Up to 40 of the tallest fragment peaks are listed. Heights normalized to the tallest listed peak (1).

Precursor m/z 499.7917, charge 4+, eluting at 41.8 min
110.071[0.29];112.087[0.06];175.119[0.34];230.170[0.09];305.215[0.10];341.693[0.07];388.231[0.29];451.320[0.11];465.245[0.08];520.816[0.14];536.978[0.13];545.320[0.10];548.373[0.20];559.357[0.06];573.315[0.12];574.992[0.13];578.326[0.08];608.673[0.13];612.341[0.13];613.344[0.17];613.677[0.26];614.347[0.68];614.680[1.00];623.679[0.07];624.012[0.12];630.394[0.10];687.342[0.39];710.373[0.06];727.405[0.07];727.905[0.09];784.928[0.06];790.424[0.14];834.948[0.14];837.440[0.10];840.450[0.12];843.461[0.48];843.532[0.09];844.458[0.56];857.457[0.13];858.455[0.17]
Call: [+304.2071]-ESSK[+304.2071]LRPSDNVR, probability 0.90
Modifications: a TMTpro tag on the N-terminus and a TMTpro tag on K4
Theoretical neutral mass: 1995.1358 Da
Intensity explained: 21%
Cleavages seen: 5 of 11
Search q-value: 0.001
Observed mass: 1995.138 Da
Order not shown by the fragments: E1-K4, L5-R6, P7-D9
Annotated peaks:
- y1+, 175.119
- y3+, 388.231
- y6+, 687.342
- b4++, 520.816
- b9+++, 536.978
- b10+++, 574.992
- imm. R-NH3, 112.087
- tag ion, 305.215

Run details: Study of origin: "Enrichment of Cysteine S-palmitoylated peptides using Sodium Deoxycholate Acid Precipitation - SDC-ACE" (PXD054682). The study's record names Acyrthosiphon pisum and Mus musculus. Cleavage enzyme: trypsin. The peptide ions were fragmented by HCD.